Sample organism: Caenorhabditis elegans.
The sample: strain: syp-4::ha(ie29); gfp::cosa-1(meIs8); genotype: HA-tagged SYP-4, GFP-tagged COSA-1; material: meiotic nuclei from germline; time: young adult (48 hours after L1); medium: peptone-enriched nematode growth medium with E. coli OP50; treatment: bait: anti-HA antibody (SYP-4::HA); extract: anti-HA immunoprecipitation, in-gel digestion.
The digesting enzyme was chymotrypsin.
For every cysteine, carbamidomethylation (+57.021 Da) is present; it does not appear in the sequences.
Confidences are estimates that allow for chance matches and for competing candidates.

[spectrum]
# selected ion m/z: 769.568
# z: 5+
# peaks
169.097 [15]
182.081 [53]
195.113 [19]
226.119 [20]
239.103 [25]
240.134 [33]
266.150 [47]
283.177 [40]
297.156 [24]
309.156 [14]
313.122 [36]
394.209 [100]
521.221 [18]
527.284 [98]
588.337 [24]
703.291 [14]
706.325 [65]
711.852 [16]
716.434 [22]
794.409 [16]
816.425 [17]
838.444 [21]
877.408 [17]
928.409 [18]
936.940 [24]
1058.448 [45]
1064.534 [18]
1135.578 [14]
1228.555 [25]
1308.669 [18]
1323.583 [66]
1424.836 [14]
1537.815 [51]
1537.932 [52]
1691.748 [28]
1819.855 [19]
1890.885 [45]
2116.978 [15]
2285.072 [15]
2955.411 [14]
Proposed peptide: KDFKDDGASSGGSAPAAEKAPEPAKPAASSQPSPPAQMY
Confidence: 90%
Also possible: n/a
Mods: none | Elemental formula: C165H255N45O59S | Calculated mass: 3842.8057 Da | Source protein: Dihydrolipoyllysine-residue acetyltransferase component of pyruvate dehydrogenase complex, mitochondrial (dlat-1, Q19749) | Protein positions: 163-201
Annotation: 182.081 = y1 | 226.119 = b2-H2O | 240.134 = int APA | 266.150 = int PPA | 297.156 = int PAQ | 313.122 = y2 | 394.209 = int PPAQ | 706.325 = y6 | 877.408 = b8 | 936.940 = b20-H2O^2 | 1323.583 = b14 | 1691.748 = b18 | 1819.855 = b19 | 1890.885 = b20 | 2116.978 = b22 | 2285.072 = b24